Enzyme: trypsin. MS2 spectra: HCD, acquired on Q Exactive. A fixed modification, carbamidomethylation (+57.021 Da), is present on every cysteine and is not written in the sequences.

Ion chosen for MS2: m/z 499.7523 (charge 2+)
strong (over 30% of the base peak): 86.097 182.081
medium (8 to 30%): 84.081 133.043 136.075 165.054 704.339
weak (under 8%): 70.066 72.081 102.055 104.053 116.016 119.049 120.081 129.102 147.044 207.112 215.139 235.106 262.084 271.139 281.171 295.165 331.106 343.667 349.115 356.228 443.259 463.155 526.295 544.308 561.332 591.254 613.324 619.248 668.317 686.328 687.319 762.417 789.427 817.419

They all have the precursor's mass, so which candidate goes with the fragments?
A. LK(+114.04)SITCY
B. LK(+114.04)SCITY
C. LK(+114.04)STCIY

Choice C (LK(+114.04)STCIY).

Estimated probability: 98%
Peak annotations:
| m/z | ion |
|---|---|
| 86.097 | imm(L/I) |
| 133.043 | imm(C(cam)) |
| 136.075 | imm(Y) |
| 182.081 | y1 |
| 262.084 | internal TC |
| 295.165 | y2 |
| 331.106 | internal STC-H2O |
| 343.667 | b5-H2O²⁺ |
| 349.115 | internal STC |
| 356.228 | b2 |
| 443.259 | b3 |
| 526.295 | b4-H2O |
| 544.308 | b4 |
| 591.254 | internal K(+114.04)STC |
| 686.328 | b5-H2O |
| 704.339 | b5 |
| 789.427 | a6 |
| 817.419 | b6 |